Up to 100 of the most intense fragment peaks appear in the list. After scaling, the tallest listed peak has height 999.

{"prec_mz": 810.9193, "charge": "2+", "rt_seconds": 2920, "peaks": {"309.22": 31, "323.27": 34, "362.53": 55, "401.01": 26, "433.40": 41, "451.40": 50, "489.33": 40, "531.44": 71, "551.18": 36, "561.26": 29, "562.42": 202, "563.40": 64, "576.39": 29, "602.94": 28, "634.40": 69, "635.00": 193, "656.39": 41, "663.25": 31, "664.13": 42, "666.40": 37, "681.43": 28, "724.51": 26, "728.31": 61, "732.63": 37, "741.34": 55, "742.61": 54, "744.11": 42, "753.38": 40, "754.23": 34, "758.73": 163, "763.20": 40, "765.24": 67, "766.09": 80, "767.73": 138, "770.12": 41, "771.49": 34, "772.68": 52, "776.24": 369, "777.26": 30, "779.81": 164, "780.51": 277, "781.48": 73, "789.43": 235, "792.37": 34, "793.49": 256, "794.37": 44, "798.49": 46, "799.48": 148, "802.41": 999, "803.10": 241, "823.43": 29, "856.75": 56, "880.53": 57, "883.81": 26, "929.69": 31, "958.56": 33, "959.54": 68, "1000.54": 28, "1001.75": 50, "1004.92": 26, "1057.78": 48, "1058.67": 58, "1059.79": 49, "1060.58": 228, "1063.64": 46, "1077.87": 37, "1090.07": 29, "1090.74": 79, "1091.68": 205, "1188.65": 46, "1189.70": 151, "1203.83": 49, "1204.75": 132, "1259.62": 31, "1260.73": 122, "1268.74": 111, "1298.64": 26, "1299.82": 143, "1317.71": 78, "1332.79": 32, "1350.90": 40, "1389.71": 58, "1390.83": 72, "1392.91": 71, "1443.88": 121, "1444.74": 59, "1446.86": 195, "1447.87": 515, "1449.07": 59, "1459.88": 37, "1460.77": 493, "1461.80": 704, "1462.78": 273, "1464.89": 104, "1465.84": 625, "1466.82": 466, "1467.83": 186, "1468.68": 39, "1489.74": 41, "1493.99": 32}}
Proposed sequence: (+304.21)-GAETC(+57.02)GPIIQDR
Reliability: secure, 99%
Modifications: a TMTpro tag on the N-terminus and carbamidomethylation on C5; Molecular formula: C61[13C]7H114N18[15N]2O23S; Mass error: -1.3 ppm; Share of listed intensity explained: 12%; Bond coverage: 9 of 11; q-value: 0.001; Neutral mass: 1619.824 Da; Residues whose order the peaks leave open: P7-I8, Q10-D11
Identified fragments:
- b(2), 433.40
- y(4), 531.44
- b(3), 562.42
- b(3) 13C, 563.40
- b(4), 663.25
- y(6), 741.34
- y(7)-H2O, 780.51
- y(7), 798.49
- b(5), 823.43
- b(6), 880.53
- y(8), 958.56
- b(7)-H2O, 959.54
- b(8), 1090.74
- y(10), 1188.65
- b(9), 1203.83
- y(11), 1259.62
- b(11), 1446.86

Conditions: Origin (species): Streptomyces venezuelae. Digest: trypsin. Precursors were fragmented using CID; instrument: Orbitrap Eclipse. MS2 resolution: low (0.5 m/z tolerance).